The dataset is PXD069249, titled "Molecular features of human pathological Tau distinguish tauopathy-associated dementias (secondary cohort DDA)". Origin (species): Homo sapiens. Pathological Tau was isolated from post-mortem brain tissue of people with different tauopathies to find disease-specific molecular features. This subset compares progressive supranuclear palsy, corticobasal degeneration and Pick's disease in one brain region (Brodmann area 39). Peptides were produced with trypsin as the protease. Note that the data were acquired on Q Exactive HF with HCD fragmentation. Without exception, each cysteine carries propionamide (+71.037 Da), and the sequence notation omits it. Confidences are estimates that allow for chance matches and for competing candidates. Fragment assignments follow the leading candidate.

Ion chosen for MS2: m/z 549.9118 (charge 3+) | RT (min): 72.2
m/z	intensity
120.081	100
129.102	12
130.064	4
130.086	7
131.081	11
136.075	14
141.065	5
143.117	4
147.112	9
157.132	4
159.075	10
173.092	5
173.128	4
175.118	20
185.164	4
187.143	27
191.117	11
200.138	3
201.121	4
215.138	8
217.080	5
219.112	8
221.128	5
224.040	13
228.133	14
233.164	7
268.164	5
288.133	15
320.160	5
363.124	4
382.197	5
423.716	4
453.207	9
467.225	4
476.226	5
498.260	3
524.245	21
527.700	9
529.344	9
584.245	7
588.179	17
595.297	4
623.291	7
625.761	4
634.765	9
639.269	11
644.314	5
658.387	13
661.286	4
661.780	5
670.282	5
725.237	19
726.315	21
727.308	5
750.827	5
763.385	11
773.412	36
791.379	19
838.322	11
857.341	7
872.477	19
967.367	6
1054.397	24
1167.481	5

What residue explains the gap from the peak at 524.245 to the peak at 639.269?
Here the gap is 115.024, a match for aspartate (D) with its residue mass of 115.027.

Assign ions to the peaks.
120.08: imm. F
524.25: y4
175.12: y1
791.38: b7
136.08: imm. Y
763.39: a7
639.27: y5
453.21: y3
623.29: b5
857.34: y7
476.23: b4
750.83: y13++
595.30: a5

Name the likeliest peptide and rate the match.
FGDRFPAMSDAYDR, 99%

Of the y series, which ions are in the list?
y1, y3, y4, y5, y7 and y13.

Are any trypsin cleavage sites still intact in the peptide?
1 skipped, after R4.

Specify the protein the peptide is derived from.
Purine nucleoside phosphorylase (PNP, P00491), residues 155 to 168.

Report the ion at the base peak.
Peak m/z 120.081 -> imm. F: the immonium ion of phenylalanine.